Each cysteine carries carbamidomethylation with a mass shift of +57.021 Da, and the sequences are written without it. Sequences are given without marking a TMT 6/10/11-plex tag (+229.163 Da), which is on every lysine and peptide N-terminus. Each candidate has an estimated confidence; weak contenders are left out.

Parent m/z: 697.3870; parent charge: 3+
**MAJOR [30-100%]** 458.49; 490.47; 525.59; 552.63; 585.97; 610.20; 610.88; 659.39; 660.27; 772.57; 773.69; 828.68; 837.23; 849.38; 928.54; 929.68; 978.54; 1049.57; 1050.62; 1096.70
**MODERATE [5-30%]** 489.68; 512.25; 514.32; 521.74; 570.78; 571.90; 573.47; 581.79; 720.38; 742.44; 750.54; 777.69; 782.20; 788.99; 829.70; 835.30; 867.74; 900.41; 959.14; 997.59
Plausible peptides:
* LTEFEEAIGVIFTHVR: 0.99
Modifications: only the fixed ones
Elemental formula: C94[13C]4H153N22[15N]O27
Theoretical neutral mass: 2089.1411 Da
Precursor mass error: -0.9 ppm
Cleavages seen: 10 of 15
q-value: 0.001
Stretches of unproven order: L1-E3, T13-R16
Interpreted peaks: 512.25 -> y(4); 521.74 -> y(9)++; 573.47 -> b(3); 581.79 -> b(8)++; 610.20 -> b(9)++; 659.39 -> y(5); 660.27 -> y(5) iso1; 720.38 -> b(4); 750.54 -> y(13)-H2O++; 772.57 -> y(6); 849.38 -> b(5); 928.54 -> y(8); 929.68 -> y(8) iso1; 978.54 -> b(6); 1049.57 -> b(7); 1050.62 -> b(7) iso1

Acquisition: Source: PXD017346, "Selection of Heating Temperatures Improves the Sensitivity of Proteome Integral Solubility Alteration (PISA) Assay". Sample species: Homo sapiens. Sample conditions: material: cell line lysate. The digesting enzyme was trypsin. Fragmentation was carried out by CID, with Orbitrap Fusion as the instrument. MS2 resolution: low (0.5 m/z tolerance).